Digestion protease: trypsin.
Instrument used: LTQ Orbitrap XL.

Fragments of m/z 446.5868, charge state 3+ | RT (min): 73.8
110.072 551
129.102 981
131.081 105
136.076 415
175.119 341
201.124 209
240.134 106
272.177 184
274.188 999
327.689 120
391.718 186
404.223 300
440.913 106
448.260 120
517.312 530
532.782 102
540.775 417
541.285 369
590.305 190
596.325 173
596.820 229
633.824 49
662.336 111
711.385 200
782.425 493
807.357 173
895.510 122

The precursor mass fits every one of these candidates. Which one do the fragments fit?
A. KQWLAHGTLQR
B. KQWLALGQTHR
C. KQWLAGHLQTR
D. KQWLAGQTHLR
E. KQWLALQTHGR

KQWLAGHLQTR (C).

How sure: 99%
Fragment annotation:
110.072	H immonium
175.119	y1
240.134	b2-NH3
327.689	y5(2+)
391.718	y7(2+)
404.223	y3
440.913	parent-NH3(3+)
448.260	y8(2+)
517.312	y4
532.782	y9-NH3(2+)
596.325	y10-H2O(2+)
596.820	y10-NH3(2+)
711.385	y6
782.425	y7
895.510	y8